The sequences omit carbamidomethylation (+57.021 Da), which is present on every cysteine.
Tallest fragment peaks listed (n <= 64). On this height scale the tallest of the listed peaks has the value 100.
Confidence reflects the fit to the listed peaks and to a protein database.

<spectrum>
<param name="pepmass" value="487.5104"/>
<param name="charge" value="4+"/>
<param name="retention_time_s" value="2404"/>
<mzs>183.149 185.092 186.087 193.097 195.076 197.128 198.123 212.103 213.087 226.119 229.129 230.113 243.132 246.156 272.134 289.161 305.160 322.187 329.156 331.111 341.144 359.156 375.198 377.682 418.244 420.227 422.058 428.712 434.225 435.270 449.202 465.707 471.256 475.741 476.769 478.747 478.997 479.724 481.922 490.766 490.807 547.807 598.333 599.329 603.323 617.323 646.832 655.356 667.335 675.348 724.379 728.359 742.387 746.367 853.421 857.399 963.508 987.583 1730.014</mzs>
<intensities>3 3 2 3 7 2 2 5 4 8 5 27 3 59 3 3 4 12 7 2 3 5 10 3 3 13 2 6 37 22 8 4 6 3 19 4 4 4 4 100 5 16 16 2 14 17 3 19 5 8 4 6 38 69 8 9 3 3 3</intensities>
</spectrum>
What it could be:
#1 DRRDNPLLPQSGYLFR - near certain
Chemical formula: C86H135N27O25
Calculated monoisotopic mass: 1946.0122 Da
Error: +0.1 ppm
Intensity explained: 48%
Cleavages seen: 10 of 15
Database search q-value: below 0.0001
Precursor neutral mass: 1946.012 Da
Order not fixed by the main ion series: D1-R2, R3-N5, P9-Q10, F15-R16
Marked peaks:
| m/z | ion |
|---|---|
| 198.123 | int(PQ-CO) |
| 212.103 | int(NP) |
| 226.119 | int(PQ) |
| 272.134 | b2 |
| 305.160 | y2-NH3 |
| 322.187 | y2 |
| 329.156 | b5++ |
| 377.682 | b6++ |
| 418.244 | y3-NH3 |
| 434.225 | b7++ |
| 435.270 | y3 |
| 475.741 | y8-NH3++ |
| 490.766 | b8++ |
| 598.333 | y4 |
| 603.323 | b10++ |
| 646.832 | b11++ |
| 655.356 | y5 |
| 675.348 | b12++ |
| 724.379 | y6-H2O |
| 742.387 | y6 |
| 853.421 | y7-NH3 |
| 963.508 | b8-NH3 |

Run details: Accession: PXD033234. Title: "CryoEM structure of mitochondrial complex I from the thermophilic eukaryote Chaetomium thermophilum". Origin (species): Thermochaetoides thermophila. Recorded for this sample: material: purified mitochondrial complex I. Proteins were subjected to digestion with trypsin. Which instrument and fragmentation? Orbitrap Fusion Lumos and HCD.